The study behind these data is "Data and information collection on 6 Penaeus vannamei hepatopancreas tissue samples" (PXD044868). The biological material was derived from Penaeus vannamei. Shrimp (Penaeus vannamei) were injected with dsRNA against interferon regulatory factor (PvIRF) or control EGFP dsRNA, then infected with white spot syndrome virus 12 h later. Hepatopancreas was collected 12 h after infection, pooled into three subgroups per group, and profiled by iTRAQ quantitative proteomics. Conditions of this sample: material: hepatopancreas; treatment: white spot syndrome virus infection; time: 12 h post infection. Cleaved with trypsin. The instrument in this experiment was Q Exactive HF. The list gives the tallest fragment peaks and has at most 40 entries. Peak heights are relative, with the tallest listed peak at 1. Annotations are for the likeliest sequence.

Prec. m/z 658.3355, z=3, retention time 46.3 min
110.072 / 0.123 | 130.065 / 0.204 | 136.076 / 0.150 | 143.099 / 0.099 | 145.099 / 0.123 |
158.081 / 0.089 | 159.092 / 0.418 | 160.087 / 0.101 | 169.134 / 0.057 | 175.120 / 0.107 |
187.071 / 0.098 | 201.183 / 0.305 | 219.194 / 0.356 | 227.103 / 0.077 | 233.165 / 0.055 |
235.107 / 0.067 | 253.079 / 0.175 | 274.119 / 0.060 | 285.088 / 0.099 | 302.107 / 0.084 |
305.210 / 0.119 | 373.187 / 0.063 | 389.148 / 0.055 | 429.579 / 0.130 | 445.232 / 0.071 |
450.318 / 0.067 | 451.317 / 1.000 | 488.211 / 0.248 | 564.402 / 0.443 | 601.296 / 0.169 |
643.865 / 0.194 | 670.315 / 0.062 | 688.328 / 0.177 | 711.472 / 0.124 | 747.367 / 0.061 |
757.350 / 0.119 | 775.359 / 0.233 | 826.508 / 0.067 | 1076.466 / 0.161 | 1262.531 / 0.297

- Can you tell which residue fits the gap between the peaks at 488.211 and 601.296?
  The interval measures 113.085 and matches leucine or isoleucine (L/I), residue mass 113.084.

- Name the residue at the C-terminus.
  Residue: lysine (K).

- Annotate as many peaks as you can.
  451.317 → y1
564.402 → y2
711.472 → y3
373.187 → b3
488.211 → b4
601.296 → b5
688.328 → b6
775.359 → b7
1076.466 → b9
1262.531 → b11
670.315 → b6-H2O
757.350 → b7-H2O
747.367 → a7
187.071 → internal-DA
274.119 → internal-SW
389.148 → internal-SWD
159.092 → immonium W

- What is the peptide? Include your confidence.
  - RTDDISSWDADFLK(itraq8) | 0.99